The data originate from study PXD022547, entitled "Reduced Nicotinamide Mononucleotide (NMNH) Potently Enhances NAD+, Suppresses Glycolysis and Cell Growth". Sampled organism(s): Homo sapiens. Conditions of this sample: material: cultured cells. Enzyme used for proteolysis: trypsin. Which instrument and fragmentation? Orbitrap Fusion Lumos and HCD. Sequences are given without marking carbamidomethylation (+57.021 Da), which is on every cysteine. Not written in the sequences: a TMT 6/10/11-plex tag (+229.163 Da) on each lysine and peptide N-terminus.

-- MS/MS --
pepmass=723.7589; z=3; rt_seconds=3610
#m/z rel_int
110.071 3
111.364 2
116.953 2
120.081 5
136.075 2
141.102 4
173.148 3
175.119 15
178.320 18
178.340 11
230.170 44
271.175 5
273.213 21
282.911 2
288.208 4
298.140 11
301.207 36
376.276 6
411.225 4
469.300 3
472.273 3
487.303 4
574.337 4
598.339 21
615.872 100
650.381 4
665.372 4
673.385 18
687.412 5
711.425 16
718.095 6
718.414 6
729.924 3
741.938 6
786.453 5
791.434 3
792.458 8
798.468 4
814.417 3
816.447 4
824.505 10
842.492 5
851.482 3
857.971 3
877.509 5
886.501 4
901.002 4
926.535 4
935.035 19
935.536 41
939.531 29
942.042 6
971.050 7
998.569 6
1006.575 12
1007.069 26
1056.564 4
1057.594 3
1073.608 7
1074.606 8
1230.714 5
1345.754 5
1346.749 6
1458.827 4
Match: APAEILN[Deamidated]GKEISAQIR, 99%
Molecular formula: C90[13C]8H167N23[15N]2O29 | Share of listed intensity explained: 72% | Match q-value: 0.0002 | Species: Homo sapiens
Ions assigned:
- y1, 175.119
- y2, 288.208
- y4, 487.303
- y5, 574.337
- y6, 687.412
- y7, 816.447
- y9, 1230.714
- y9^2, 615.872
- y10, 1345.754
- y10^2, 673.385
- y11, 1458.827
- y11^2, 729.924
- y14^2, 886.501
- y15^2, 935.035
- b1, 301.207
- b3, 469.300
- b4, 598.339
- b5, 711.425
- b6, 824.505
- b7, 939.531
- b10^2, 741.938
- b11^2, 798.468
- b13^2, 877.509
- y2-17, 271.175
- y13-17^2, 842.492
- y15-17^2, 926.535
- a1, 273.213
- prec-17^3, 718.095
- int PAE, 298.140
- int PAEI, 411.225
- whole tag, 230.170
- y15^2 isotope, 935.536
- y10 isotope, 1346.749